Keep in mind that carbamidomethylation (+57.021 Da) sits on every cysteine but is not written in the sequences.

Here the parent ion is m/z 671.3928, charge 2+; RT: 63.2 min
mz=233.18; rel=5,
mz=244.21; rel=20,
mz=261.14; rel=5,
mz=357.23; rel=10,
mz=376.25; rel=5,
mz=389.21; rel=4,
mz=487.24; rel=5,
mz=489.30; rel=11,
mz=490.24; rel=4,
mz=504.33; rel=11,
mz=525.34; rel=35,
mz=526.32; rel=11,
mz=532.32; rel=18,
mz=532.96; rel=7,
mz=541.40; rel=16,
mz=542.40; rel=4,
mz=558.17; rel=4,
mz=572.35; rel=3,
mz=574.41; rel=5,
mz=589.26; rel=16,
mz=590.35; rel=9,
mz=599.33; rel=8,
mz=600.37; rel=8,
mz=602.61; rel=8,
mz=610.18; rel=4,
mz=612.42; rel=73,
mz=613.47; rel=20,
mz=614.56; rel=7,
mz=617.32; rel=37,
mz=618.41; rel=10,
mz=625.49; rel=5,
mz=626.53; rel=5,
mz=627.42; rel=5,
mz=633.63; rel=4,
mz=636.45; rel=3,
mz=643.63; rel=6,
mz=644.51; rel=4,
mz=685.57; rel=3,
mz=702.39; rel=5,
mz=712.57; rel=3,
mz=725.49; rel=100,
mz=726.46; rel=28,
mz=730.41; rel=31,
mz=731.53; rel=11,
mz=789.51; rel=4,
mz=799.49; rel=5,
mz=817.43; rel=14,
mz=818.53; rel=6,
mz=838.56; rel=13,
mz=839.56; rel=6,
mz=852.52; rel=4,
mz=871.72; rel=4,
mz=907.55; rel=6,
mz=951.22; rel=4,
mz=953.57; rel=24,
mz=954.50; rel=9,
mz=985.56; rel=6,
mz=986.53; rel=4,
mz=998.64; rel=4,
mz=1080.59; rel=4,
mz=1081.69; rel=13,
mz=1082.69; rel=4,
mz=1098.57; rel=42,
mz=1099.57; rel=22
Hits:
- FLQDILSPALPK | very high, 99%
Modifications: none
Monoisotopic mass: 1340.7704 Da
Mass error: +0.5 ppm
Matched intensity: 82%
Bonds covered: 8 of 11
Source protein: Pumilio (TCDM_00629, V5DSY9)
Residues: 331-342
Species: Trypanosoma cruzi
Neutral mass: 1340.771 Da
Order not fixed by the main ion series: F1-L2, P8-A9, P11-K12
Labelled peaks:
233.18 → a(2)
244.21 → y(2)
261.14 → b(2)
357.23 → y(3)
389.21 → b(3)
487.24 → b(4)-NH3
504.33 → b(4)
525.34 → y(5)
526.32 → y(5)+i
532.32 → y(10)-H2O²⁺
541.40 → y(10)²⁺
589.26 → a(5)
599.33 → b(5)-H2O
612.42 → y(6)
613.47 → y(6)+i
617.32 → b(5)
618.41 → b(5)+i
702.39 → a(6)
725.49 → y(7)
726.46 → y(7)+i
730.41 → b(6)
731.53 → b(6)+i
799.49 → b(7)-H2O
817.43 → b(7)
818.53 → b(7)+i
838.56 → y(8)
839.56 → y(8)+i
953.57 → y(9)
954.50 → y(9)+i
985.56 → b(9)
986.53 → b(9)+i
1080.59 → b(10)-H2O
1081.69 → y(10)
1082.69 → y(10)+i
1098.57 → b(10)
1099.57 → b(10)+i

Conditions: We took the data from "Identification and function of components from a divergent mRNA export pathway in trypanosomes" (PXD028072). The sample was sourced from Trypanosoma cruzi Dm28c. Sample conditions: strain: Dm28c; treatment: pull-down bait TcSub2. Peptides were generated by digestion with trypsin. The experiment used LTQ Orbitrap XL ETD as its mass spectrometer. The fragment scans are low resolution (about ±0.5 m/z).